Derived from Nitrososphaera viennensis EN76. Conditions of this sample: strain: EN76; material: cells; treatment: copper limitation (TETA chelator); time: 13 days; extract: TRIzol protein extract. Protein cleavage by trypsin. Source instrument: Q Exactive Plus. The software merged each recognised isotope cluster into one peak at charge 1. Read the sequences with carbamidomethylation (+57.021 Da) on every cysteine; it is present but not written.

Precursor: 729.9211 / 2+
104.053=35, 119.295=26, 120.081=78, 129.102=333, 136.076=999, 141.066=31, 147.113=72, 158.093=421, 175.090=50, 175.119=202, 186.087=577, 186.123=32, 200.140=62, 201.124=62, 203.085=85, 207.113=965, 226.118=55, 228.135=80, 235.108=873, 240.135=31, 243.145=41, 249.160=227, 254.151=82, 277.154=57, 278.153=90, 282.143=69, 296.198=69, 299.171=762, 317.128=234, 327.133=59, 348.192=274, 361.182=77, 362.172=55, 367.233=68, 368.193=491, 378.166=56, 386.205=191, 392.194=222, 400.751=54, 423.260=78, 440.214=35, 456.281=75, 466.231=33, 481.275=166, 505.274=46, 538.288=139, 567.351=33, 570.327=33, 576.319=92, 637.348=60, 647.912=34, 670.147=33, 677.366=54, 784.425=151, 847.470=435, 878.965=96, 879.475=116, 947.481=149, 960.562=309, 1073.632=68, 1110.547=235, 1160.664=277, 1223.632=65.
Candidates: {"NALSILGITALNKM": "99%"}
Mass error: +0.0 ppm; Protein: Arginine--tRNA ligase (argS, A0A060HUS6); Organism: Nitrososphaera viennensis; Neutral mass: 1457.828 Da; Residues the ladder does not order: N1-A2, G7-I8, K13-M14
Fragment ions: 104.053 [imm M]; 158.093 [a2]; 186.087 [b2]; 278.153 [y2]; 282.143 [b3-NH3]; 299.171 [b3]; 368.193 [b4-H2O]; 386.205 [b4]; 392.194 [y3]; 481.275 [b5-H2O]; 505.274 [y4]; 576.319 [y5]; 677.366 [y6]; 847.470 [y8]; 960.562 [y9]; 1073.632 [y10]; 1160.664 [y11]